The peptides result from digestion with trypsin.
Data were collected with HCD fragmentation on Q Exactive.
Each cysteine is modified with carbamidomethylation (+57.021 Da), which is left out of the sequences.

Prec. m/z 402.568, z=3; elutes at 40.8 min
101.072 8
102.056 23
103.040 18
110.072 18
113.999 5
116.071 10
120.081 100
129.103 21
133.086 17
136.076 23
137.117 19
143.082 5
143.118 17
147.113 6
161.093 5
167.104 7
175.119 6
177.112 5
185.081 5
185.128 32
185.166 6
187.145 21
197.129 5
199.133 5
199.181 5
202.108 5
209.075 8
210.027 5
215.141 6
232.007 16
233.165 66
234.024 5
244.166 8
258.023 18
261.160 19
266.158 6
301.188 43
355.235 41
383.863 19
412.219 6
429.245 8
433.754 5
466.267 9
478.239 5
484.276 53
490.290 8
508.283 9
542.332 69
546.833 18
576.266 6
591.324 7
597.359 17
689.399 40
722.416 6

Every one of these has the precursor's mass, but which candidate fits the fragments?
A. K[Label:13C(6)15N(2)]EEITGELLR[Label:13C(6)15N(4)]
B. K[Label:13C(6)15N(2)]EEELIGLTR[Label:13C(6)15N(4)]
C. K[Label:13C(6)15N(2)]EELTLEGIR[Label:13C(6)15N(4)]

C, i.e. K[Label:13C(6)15N(2)]EELTLEGIR[Label:13C(6)15N(4)].

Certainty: firm, 99%
Fragment assignments:
ion	m/z
y1	185.128
y3	355.235
y4	484.276
y5	597.359
b2	266.158
b4	508.283
b6	722.416
y4-H2O	466.267
b5-H2O	591.324
immonium E	102.056